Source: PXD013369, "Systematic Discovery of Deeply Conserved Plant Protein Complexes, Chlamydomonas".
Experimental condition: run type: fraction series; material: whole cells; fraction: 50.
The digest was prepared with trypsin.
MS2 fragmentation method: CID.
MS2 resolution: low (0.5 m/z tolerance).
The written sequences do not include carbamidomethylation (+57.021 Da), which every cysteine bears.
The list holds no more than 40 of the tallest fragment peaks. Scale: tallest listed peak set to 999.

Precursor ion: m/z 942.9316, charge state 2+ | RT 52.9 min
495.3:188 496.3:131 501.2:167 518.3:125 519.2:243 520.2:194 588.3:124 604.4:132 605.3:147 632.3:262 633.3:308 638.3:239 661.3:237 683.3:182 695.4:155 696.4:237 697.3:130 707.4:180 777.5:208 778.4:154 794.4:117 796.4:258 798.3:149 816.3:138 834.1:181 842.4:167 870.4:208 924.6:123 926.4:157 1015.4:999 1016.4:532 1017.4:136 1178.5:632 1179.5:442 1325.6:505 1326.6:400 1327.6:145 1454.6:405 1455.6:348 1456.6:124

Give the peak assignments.
- y4, 501.2
- y5, 661.3
- y8, 1015.4
- y9, 1178.5
- y10, 1325.6
- y11, 1454.6
- y12(2+), 777.5
- y13(2+), 834.1
- b6, 707.4
- b7, 870.4
- y7-18, 926.4
- y8 iso1, 1016.4
- y9 iso1, 1179.5
- y10 iso1, 1326.6
- y11 iso1, 1455.6

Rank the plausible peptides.
FALVEFYAPWCGHCK
Match confidence: secure, 99%
Could also be: none in contention

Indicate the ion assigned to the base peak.
mz=1015.4; ion=y8; description=the last 8 residues (APWCGHCK), charge 1+

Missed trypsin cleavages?
No missed cleavages.

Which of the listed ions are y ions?
y4, y5, y8, y9, y10, y11, y12 and y13.

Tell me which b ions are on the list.
b6 and b7.